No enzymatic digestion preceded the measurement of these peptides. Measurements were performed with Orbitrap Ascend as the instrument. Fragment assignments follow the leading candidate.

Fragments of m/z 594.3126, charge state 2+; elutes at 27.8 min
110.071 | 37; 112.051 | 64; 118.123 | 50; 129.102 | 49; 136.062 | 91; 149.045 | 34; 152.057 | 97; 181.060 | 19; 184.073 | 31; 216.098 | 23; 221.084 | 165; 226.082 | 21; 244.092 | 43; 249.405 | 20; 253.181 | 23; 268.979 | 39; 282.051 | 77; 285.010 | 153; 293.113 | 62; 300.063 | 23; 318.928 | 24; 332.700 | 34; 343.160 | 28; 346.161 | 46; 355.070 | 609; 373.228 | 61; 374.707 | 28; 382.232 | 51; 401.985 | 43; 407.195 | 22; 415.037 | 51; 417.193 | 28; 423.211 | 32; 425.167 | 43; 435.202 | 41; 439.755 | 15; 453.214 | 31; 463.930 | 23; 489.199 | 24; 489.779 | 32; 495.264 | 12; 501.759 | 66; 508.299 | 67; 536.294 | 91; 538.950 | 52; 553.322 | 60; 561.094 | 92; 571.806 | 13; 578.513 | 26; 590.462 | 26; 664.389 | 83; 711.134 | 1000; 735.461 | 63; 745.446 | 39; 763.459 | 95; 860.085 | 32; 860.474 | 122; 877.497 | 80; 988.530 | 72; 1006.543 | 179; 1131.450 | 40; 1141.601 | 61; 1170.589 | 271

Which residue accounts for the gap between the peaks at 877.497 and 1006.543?
For a gap of 129.046, the match is glutamate (E), with residue mass 129.043.

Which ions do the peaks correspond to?
immonium H at 110.07; y2-H2O at 293.11; b5 2+ at 332.70; internal VNE at 343.16; b6-H2O 2+ at 373.23; b6 2+ at 382.23; b3 at 423.21; y3 at 425.17; b8-NH3 2+ at 495.26; a4 at 508.30; b4 at 536.29; b5 at 664.39; a6 at 735.46; b6-H2O at 745.45; b6 at 763.46; b7-NH3 at 860.47; b7 at 877.50; b8-H2O at 988.53; b8 at 1006.54

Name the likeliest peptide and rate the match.
REHLKVNEY
Match confidence: 99%

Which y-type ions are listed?
y3.